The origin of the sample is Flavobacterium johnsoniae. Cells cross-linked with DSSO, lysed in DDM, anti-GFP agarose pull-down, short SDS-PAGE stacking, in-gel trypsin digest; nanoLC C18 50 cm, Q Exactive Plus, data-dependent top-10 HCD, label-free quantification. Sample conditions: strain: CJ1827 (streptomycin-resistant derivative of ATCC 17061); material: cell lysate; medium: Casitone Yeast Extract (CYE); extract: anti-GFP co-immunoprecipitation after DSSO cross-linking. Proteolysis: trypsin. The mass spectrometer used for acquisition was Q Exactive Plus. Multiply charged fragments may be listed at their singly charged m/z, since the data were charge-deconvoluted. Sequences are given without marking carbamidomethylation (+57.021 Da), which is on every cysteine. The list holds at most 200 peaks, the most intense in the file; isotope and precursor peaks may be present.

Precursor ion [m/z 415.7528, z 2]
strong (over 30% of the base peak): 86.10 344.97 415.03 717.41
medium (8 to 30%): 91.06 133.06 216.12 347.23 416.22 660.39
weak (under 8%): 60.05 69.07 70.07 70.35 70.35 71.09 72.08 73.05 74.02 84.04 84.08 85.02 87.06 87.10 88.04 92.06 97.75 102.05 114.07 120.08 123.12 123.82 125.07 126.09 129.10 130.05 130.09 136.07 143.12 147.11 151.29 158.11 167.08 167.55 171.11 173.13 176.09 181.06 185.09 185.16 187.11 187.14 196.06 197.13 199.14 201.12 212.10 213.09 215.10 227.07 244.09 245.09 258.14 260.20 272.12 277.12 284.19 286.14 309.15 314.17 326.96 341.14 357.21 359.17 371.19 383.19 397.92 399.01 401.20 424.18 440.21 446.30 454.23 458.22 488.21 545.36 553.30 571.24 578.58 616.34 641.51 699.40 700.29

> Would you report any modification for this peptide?
No, none.

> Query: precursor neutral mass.
829.491 Da, obtained as 2 × (m/z − 1.00728).

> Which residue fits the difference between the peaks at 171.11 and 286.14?
For a gap of 115.03, the match is aspartate (D), with residue mass 115.03.

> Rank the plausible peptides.
IGDVVSLK
Match confidence: 0.99
Alternatives: none in contention

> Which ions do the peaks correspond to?
| m/z | ion |
|---|---|
| 60.05 | imm. S |
| 72.08 | imm. V |
| 84.08 | imm. K-NH3 |
| 86.10 | imm. L/I |
| 87.10 | imm. L/I+i |
| 88.04 | imm. D |
| 129.10 | y1-H2O |
| 130.09 | y1-NH3 |
| 143.12 | a2 |
| 147.11 | y1 |
| 171.11 | b2 |
| 173.13 | SL-CO internal |
| 187.11 | VS internal |
| 199.14 | VV internal |
| 201.12 | SL internal |
| 215.10 | DV internal |
| 258.14 | a3 |
| 260.20 | y2 |
| 272.12 | GDV internal |
| 286.14 | b3 |
| 314.17 | DVV internal |
| 347.23 | y3 |
| 371.19 | GDVV internal |
| 401.20 | DVVS internal |
| 446.30 | y4 |
| 545.36 | y5 |
| 553.30 | b6-H2O |
| 660.39 | y6 |
| 699.40 | y7-H2O |
| 717.41 | y7 |

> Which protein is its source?
DUF3221 domain-containing protein (SAMN05444388_11147, A0A1M5TA85), residues 77 to 84.